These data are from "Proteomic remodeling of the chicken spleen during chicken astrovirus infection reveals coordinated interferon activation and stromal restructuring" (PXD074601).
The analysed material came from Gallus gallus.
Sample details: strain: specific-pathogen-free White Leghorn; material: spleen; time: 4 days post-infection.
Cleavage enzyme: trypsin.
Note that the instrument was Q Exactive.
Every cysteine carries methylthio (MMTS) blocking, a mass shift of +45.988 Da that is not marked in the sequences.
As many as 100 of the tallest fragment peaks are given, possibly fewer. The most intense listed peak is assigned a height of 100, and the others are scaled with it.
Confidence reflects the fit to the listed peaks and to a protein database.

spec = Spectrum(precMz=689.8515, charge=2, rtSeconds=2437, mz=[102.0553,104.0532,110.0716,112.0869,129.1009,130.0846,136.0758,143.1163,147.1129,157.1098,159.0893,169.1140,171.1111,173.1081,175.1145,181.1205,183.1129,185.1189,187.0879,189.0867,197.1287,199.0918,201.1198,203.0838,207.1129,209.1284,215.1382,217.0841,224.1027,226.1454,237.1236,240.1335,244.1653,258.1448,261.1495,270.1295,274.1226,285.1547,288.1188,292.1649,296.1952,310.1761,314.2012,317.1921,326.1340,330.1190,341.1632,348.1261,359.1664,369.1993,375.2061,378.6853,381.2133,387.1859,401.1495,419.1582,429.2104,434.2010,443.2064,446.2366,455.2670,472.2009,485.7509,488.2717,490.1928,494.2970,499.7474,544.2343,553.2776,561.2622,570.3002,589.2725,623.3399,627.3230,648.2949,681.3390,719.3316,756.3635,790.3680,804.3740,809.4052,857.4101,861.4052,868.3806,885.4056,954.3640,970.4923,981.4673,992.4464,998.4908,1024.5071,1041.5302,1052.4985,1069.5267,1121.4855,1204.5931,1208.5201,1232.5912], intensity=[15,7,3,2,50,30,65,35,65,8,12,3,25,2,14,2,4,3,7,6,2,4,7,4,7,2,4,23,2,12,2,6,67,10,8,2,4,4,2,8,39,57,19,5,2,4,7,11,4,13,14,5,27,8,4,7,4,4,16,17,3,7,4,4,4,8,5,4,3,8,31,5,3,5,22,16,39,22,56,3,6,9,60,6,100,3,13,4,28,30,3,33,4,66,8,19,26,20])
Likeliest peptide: RQIGDGEEIAYK
Est. probability: 99%
Modifications: none
Elemental formula: C59H95N17O21
Precursor error: -0.3 ppm
Explained intensity: 50%
Bonds covered: 7 of 11
Order not fixed by the main ion series: R1-D5
Ion assignments: 102.0553 imm(E); 112.0869 imm(R-NH3); 129.1009 y1-H2O; 130.0846 y1-NH3; 136.0758 imm(Y); 147.1129 y1; 292.1649 y2-H2O; 310.1761 y2; 378.6853 b7^2; 381.2133 y3; 434.2010 b8-H2O^2; 443.2064 b8^2; 494.2970 y4; 499.7474 b9^2; 553.2776 b5-NH3; 570.3002 b5; 623.3399 y5; 627.3230 b6; 681.3390 parent-NH3^2; 756.3635 b7; 809.4052 y7; 857.4101 a8; 868.3806 b8-NH3; 885.4056 b8; 970.4923 a9; 998.4908 b9; 1041.5302 a10; 1052.4985 b10-NH3; 1069.5267 b10; 1204.5931 y11-H2O; 1232.5912 b11
Probably mixed in: AVSEMAAASDEAAR (2+, m/z 689.82): 171.1111 b2; 258.1448 b3; 317.1921 y3; 387.1859 b4; 446.2366 y4; 561.2622 y5; 648.2949 y6; 719.3316 y7; 790.3680 y8; 861.4052 y9; 992.4464 y10; 1121.4855 y11; 1208.5201 y12